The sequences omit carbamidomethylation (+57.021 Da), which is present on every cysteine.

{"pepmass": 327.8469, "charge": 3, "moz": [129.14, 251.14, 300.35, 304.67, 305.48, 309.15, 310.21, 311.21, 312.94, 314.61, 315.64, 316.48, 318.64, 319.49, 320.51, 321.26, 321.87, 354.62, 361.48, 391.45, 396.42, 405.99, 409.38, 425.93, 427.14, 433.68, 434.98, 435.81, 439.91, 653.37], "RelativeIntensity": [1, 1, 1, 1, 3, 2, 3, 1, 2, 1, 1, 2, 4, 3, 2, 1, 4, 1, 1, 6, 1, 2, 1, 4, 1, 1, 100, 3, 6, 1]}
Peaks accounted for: 310.21 = y2
Plausible peptides:
1. KSLDEVYK (80%)
2. ISKDEYVK (5%)
More than one peptide fits the precursor and some of the fragments.
Observed mass: 980.519 Da

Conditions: Sample: Magallana gigas. Digestion was done with trypsin. Expect fragment mass errors of up to 0.5 m/z.